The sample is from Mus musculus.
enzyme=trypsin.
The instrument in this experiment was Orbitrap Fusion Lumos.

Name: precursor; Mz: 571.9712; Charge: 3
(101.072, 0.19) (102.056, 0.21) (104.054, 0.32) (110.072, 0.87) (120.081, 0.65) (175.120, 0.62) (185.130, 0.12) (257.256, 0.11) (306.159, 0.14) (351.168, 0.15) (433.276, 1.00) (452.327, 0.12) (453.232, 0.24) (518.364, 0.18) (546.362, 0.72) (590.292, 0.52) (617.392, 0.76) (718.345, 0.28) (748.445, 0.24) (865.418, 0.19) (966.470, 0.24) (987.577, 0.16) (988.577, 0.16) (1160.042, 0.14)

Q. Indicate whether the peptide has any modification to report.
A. Yes, it has a TMTpro tag on the N-terminus.

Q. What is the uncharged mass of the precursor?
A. 1712.892 Da, found by subtracting 1.00728 from the m/z and multiplying the difference by 3.

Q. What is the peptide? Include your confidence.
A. {"(tmtpro)-QLAMTFQHFMR": "99%"}

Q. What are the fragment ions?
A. Imm-Q (101.072), Imm-M (104.054), Imm-H (110.072), Imm-F (120.081), y1+ (175.120), int LA (185.130), y2+ (306.159), y5-NH3++ (351.168), b1+ (433.276), y3+ (453.232), a2+ (518.364), b2+ (546.362), y4+ (590.292), b3+ (617.392), y5+ (718.345), b4+ (748.445), y6+ (865.418), y7+ (966.470)

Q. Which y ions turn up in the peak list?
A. y1, y2, y3, y4, y5, y6 and y7.

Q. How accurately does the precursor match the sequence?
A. Theory gives m/z 571.9678; the error is then +6.0 ppm.